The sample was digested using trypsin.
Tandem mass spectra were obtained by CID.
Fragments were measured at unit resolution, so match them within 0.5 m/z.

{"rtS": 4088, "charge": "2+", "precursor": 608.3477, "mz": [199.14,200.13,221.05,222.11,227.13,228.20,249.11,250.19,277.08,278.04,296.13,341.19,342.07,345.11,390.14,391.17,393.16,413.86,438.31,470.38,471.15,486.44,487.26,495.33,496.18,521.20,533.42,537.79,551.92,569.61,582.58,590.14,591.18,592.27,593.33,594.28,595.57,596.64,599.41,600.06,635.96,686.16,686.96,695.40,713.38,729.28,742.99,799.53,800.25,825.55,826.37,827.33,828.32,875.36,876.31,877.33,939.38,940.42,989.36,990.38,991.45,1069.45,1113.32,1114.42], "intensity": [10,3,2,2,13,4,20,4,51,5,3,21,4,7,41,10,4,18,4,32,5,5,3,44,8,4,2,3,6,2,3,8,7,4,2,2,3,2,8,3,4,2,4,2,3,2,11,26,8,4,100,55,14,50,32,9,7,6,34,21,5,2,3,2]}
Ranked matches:
* ILNPWAQFVK (prob. 0.99)
Formula: C60H90N14O13 | Calculated monoisotopic mass: 1214.6812 Da | Backbone bonds with an ion: 7 of 9 | Stretches of unproven order: W5-A6, F8-V9
Ions assigned:
875.36  y7
495.33  y8^2
390.14  y6^2
989.36  y8
876.31  y7 M+1
341.19  b3
990.38  y8 M+1
227.13  b2
199.14  a2
599.41  p-H2O^2
551.92  y9^2
521.20  y4
393.16  y3
1069.45  b9
695.40  b6